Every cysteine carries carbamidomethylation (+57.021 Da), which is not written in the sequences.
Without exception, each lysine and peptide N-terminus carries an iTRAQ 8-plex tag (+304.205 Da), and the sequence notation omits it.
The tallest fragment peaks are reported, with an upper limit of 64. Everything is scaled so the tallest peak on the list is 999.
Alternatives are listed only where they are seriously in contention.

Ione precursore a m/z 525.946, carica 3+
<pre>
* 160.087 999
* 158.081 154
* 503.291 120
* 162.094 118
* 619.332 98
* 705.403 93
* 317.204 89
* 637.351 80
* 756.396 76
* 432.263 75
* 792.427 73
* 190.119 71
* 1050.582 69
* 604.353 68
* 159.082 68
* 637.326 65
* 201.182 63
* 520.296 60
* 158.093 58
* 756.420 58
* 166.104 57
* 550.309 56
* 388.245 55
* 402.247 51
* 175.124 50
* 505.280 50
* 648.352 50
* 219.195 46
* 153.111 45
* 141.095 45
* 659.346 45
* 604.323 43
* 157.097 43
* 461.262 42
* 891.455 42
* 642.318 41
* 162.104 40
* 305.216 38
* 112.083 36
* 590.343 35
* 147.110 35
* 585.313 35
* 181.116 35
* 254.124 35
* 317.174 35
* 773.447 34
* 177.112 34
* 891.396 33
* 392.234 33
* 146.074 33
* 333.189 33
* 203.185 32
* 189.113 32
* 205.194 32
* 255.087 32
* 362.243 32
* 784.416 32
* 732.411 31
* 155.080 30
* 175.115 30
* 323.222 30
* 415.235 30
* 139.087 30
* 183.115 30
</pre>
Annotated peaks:
503.29: y5
619.33: b4-H2O
705.40: y7
637.35: b4
432.26: y4
792.43: y8
604.35: y6
158.09: y1-NH3
756.42: a5
550.31: b3
461.26: b2-H2O
305.22: tag ion
333.19: y3
784.42: b5
415.24: y4-NH3
Ranking:
* SSASFSTTAVSAR | 99%
Modifications: only the fixed ones
Matched intensity: 22%
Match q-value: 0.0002
Neutral mass: 1574.816 Da
Order taken from the database: S1-A3, S11-R13

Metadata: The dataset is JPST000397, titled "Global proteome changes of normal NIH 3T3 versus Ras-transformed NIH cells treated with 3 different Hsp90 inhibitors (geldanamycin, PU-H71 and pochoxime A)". Sample species: Mus musculus. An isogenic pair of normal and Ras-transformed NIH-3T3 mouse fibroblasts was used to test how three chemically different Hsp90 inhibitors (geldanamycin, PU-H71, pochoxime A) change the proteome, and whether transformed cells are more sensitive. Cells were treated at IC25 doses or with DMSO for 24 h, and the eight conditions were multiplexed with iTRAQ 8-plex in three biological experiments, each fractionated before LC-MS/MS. Conditions of this sample: material: cultured fibroblast cells; time: 24 h treatment; medium: DMEM with 10% fetal bovine serum; mixed in run: normal NIH-3T3 and Ras-transformed NIH-3T3 cells treated with vehicle (DMSO), geldanamycin, PU-H71 or pochoxime A. The peptides come from proteins digested with trypsin. Which instrument? TripleTOF 5600.